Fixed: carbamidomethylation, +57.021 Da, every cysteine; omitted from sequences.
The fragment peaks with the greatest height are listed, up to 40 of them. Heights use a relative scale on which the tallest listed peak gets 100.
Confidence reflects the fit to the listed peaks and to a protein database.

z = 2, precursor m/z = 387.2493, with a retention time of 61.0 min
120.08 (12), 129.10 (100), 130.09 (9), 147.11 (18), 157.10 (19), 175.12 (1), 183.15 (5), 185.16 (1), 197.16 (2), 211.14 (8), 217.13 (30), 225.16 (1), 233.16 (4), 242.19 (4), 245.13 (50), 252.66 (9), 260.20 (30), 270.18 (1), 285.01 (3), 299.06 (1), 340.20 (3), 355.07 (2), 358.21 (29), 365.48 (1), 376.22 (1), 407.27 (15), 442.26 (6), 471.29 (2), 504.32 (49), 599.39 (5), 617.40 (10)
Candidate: GVLPFLK [near certain, 99%]
Error: -0.9 ppm | Order not shown by the fragments: G1-V2
Annotation:
147.11,y1
260.20,y2
407.27,y3
504.32,y4
252.66,y4^2+
617.40,y5
157.10,b2
270.18,b3
130.09,y1-NH3
129.10,a2
242.19,a3
183.15,int LP-CO
211.14,int LP
217.13,int PF-CO
245.13,int PF
358.21,int LPF
471.29,int LPFL
120.08,immonium F

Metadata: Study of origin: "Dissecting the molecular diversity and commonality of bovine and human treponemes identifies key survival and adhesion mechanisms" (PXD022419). Conditions of this sample: material: cell pellet. The protease used was trypsin. Note that the instrument was Q Exactive.